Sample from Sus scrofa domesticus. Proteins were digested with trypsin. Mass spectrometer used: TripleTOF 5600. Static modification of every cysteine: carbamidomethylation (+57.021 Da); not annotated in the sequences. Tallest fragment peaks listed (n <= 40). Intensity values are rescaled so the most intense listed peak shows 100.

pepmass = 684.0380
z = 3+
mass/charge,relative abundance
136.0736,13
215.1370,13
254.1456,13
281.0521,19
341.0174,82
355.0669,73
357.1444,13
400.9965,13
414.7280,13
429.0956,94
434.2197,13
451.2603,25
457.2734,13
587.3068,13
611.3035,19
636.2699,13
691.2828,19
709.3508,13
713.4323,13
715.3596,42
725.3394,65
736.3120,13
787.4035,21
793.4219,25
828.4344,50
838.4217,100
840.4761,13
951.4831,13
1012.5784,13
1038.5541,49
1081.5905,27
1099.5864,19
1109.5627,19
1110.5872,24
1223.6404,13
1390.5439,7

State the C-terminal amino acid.
Arginine (R)

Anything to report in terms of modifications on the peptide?
The answer is no.

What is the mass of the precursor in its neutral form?
2049.092 Da, which is the difference m/z − 1.00728 multiplied by 3.

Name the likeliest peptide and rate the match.
DKELTGALIASLINCYIR (confidence 99%)

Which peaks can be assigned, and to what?
451.2603 [y3]; 611.3035 [y4]; 725.3394 [y5]; 838.4217 [y6]; 1038.5541 [y8]; 1109.5627 [y9]; 587.3068 [b5]; 715.3596 [b7]; 828.4344 [b8]; 414.7280 [b8(2+)]; 1012.5784 [b10]; 1099.5864 [b11]; 1081.5905 [b11-H2O]; 215.1370 [internal LT]; 136.0736 [immonium Y]

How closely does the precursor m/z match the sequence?
Calculation gives m/z 684.0382, hence an error of -0.3 ppm.